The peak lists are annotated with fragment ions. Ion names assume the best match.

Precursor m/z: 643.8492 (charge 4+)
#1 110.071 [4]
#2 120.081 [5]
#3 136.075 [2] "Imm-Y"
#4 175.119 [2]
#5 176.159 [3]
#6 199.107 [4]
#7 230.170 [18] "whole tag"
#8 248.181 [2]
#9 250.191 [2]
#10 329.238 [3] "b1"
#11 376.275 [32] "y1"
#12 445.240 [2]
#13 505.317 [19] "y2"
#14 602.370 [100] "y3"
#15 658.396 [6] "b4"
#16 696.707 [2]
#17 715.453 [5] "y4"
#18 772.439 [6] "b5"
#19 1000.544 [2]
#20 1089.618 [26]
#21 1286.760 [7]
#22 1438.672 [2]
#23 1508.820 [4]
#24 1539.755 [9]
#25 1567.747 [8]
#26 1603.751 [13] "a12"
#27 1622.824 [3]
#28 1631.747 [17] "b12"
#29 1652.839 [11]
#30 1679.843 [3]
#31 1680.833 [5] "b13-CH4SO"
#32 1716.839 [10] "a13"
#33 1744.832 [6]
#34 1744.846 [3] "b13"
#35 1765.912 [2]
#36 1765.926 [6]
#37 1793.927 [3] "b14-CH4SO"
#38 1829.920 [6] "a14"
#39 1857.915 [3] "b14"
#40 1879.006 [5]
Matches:
1) (+229.16)-VTDINLDVM(+15.99)SPYILIPEK(+229.16) plus a potassium ion in place of a proton (+37.956 Da), site not determined - weak, 60%
2) (+229.16)-VTDINLDVMSP(+15.99)YILIPEK(+229.16), carrying a potassium ion in place of a proton (+37.956 Da) at an undetermined site - very weak, 30%
Protein match: Tudor domain-containing protein (NEMVEDRAFT_v1g246510, A7SP53)
Taxon: Nematostella vectensis
Measured neutral mass: 2571.368 Da

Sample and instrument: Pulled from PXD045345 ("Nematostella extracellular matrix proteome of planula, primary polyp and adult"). The specimen is from Nematostella vectensis. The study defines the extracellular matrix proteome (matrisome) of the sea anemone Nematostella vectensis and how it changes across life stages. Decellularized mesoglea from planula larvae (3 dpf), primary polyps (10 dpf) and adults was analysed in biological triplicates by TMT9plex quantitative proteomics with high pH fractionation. Recorded for this sample: material: decellularized mesoglea (extracellular matrix). The sample was digested using trypsin. Data acquired on Q Exactive.